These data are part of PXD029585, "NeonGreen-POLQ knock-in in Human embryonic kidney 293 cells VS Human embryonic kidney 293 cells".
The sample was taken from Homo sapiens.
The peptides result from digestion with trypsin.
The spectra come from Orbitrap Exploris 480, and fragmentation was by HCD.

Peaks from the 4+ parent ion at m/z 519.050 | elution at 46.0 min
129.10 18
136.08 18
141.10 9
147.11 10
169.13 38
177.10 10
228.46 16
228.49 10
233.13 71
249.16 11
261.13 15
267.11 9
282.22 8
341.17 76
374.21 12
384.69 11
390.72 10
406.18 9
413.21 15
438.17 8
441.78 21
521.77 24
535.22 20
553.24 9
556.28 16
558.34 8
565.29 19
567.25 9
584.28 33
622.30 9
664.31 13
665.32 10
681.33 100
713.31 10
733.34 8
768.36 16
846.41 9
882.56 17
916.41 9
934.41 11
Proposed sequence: LEHIDGVNLTVPVKAPSRK
Match confidence: 0.60
Measured neutral mass: 2072.171 Da
Annotated peaks: y1-H2O 129.10, y1 147.11, y8^2 441.78, y5 558.34, b6 665.32, y8 882.56